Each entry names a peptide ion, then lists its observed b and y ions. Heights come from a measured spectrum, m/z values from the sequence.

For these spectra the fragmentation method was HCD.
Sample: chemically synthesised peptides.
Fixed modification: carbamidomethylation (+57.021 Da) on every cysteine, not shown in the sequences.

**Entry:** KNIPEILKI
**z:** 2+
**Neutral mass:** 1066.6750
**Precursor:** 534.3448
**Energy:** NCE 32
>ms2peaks
132.102;8.3% = y1
243.145;16.7% = b2
260.197;86.1% = y2
356.229;66.6% = b3
356.734;2.8% = y6++
373.281;22.2% = y3
486.365;11.1% = y4
582.325;25.0% = b5
615.408;5.6% = y5
695.409;69.4% = b6
712.460;100.0% = y6
808.493;69.4% = b7
825.544;22.2% = y7
936.588;5.6% = b8
939.587;25.0% = y8
$$$$

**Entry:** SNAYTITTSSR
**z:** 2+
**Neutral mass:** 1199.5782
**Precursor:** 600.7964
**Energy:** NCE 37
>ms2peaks
175.119;10.0% = y1
202.082;100.0% = b2
262.151;4.0% = y2
273.119;52.0% = b3
349.183;7.0% = y3
436.183;1.0% = b4
450.231;15.0% = y4
537.230;2.0% = b5
551.278;57.0% = y5
664.362;46.0% = y6
765.410;97.0% = y7
928.473;53.0% = y8
999.511;31.0% = y9
$$$$

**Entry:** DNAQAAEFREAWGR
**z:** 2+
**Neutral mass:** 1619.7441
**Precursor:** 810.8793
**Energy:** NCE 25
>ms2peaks
175.119;3.0% = y1
230.077;3.0% = b2
232.140;3.0% = y2
301.114;3.0% = b3
418.220;2.0% = y3
429.173;2.0% = b4
461.238;8.0% = y7++
489.257;8.0% = y4
500.210;3.0% = b5
596.797;1.0% = y10++
618.299;3.0% = y5
696.344;4.0% = y12++
700.290;2.0% = b7
753.366;100.0% = y13++
921.469;4.0% = y7
1132.502;7.0% = b10
1203.539;1.0% = b11
1446.640;5.0% = b13
$$$$

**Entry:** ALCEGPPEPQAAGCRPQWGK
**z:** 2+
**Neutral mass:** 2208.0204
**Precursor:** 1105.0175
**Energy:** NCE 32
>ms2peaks
204.134;2.0% = y2
345.159;7.0% = b3
390.214;10.0% = y3
474.202;2.0% = b4
615.325;12.0% = y5
628.276;2.0% = b6
678.336;9.0% = y12++
771.426;3.0% = y6
791.383;5.0% = y14++
839.910;100.0% = y15++
854.371;17.0% = b8
868.420;45.0% = y16++
931.457;2.0% = y7
932.942;10.0% = y17++
988.478;17.0% = y8
1012.957;19.0% = y18++
1059.515;19.0% = y9
1130.552;10.0% = y10
1150.520;3.0% = b11
1258.611;2.0% = y11
1355.664;53.0% = y12
1484.706;2.0% = y13
1581.759;6.0% = y14
1594.710;3.0% = b15
1678.812;2.0% = y15
$$$$